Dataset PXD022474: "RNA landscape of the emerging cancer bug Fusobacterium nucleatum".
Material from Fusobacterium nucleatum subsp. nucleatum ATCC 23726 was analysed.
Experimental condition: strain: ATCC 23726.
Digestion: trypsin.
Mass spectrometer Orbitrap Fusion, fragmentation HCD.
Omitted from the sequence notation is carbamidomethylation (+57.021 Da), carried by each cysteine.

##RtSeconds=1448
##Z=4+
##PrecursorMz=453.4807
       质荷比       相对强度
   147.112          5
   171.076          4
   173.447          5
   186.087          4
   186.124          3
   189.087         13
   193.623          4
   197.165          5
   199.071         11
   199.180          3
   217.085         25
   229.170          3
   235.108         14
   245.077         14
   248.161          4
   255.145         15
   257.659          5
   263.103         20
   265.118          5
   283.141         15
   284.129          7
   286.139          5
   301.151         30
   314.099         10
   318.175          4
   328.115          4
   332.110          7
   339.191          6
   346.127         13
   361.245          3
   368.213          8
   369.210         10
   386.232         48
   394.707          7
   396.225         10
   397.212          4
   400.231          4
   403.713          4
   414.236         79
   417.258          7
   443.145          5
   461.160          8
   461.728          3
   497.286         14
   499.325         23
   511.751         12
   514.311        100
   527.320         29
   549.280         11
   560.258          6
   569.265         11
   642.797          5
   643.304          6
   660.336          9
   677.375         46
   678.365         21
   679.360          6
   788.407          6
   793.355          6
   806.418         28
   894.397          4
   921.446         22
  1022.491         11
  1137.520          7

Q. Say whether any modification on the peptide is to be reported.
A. No, nothing to report.

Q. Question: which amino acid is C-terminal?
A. Lysine (K).

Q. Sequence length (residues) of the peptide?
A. Length: 15 residues.

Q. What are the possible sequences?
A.
  KGDIIFDTDEYPNRK | almost certain

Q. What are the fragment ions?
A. 147.11 [y1], 417.26 [y3], 514.31 [y4], 257.66 [y4^2+], 677.38 [y5], 339.19 [y5^2+], 806.42 [y6], 403.71 [y6^2+], 921.45 [y7], 1022.49 [y8], 511.75 [y8^2+], 1137.52 [y9], 569.27 [y9^2+], 642.80 [y10^2+], 186.12 [b2], 301.15 [b3], 414.24 [b4], 527.32 [b5], 400.23 [y3-NH3], 497.29 [y4-NH3], 788.41 [y6-H2O], 394.71 [y6-H2O^2+], 560.26 [y9-H2O^2+], 283.14 [b3-H2O], 284.13 [b3-NH3], 396.23 [b4-H2O], 397.21 [b4-NH3], 499.33 [a5], 189.09 [int DT-CO], 199.07 [int DT-H2O], 217.09 [int DT], 235.11 [int FD-CO], 245.08 [int DE], 263.10 [int FD], 286.14 [int GDI], 314.10 [int DTD-H2O], 328.12 [int TDE-H2O], 332.11 [int DTD], 346.13 [int TDE], 643.30 [y10^2+ isotope]

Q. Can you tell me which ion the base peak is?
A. What appears at m/z 514.311 is y4, namely the last 4 residues (PNRK), charge 1+.